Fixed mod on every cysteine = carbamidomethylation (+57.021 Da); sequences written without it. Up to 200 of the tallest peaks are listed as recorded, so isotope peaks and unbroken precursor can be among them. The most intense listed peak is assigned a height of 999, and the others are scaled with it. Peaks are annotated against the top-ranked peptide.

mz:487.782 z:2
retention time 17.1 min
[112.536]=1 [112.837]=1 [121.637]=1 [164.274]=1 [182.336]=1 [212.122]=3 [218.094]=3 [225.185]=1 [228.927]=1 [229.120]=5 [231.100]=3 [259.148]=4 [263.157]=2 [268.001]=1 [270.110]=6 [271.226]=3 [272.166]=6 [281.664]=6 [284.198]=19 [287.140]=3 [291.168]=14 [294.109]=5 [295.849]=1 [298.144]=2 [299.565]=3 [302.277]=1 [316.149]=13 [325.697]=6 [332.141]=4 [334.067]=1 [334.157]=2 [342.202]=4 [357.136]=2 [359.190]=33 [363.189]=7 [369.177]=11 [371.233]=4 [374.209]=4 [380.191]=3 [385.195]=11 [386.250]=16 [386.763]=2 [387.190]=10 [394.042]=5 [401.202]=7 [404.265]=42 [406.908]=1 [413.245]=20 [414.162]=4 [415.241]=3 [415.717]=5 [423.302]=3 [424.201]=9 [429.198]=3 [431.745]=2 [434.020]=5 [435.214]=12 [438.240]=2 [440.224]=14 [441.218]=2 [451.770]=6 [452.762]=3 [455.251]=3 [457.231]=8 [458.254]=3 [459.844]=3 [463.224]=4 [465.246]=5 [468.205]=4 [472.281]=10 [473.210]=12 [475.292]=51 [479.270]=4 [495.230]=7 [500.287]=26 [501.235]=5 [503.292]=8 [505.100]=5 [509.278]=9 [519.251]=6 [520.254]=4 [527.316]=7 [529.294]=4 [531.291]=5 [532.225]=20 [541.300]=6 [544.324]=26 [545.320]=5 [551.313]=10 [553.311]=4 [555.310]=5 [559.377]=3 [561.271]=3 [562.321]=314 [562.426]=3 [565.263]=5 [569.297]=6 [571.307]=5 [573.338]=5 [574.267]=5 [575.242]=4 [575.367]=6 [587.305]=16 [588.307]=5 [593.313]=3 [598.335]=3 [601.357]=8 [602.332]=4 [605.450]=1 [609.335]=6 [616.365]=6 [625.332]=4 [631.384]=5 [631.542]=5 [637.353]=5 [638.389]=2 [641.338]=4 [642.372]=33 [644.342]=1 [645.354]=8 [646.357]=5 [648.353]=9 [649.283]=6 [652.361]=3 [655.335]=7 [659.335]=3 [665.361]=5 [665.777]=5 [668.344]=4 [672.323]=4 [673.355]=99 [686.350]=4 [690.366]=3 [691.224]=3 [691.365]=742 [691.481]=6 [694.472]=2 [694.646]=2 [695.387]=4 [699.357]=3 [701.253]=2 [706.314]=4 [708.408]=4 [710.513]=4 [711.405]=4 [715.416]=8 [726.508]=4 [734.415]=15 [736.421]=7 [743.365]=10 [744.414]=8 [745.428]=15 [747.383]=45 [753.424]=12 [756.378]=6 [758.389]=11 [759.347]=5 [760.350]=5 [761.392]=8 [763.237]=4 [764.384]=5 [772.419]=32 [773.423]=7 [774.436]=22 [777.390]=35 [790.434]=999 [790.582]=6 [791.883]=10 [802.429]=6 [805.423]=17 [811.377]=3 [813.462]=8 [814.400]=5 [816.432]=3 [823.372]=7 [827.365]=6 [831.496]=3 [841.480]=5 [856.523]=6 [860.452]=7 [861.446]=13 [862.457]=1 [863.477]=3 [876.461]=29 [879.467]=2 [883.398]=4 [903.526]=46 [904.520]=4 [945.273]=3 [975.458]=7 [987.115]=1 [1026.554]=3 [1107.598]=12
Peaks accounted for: y3 +SGK at 291.168; y5 +AL at 475.292; y6 +S at 562.321; y6²⁺ at 281.664; y7 +E at 691.365; y8 +V at 790.434; y9 +L at 903.526; b3 +ALV at 284.198; b4 +E at 413.245; b6 +SA at 571.307; y7-H2O at 673.355; y8-H2O at 772.419; b8-H2O at 753.424; precursor-NH3²⁺ at 479.270; VE internal at 229.120; LVE internal at 342.202; VESA internal at 387.190; ESAL internal at 401.202; y8-H2O isotope at 773.423
Candidate: ALVESALSGK
P(correct): 99%
Modifications: none; Calculated monoisotopic mass: 973.5444 Da; Matched intensity: 68%; Bond coverage: 7 of 9; Residues whose order the peaks leave open: S8-K10

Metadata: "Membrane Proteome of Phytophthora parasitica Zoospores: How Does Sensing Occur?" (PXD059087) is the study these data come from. The biological source of the sample is Phytophthora nicotianae. Flagella and cell bodies separated, membrane proteins enriched (Mem-PER kit), SDS-PAGE gel bands trypsin-digested, C18 desalted; nanoElute C18 Aurora column, timsTOF Pro, positive DDA-PASEF, PEAKS label-free quantification. Enzymatic digestion was performed using trypsin. Instrument = timsTOF Pro.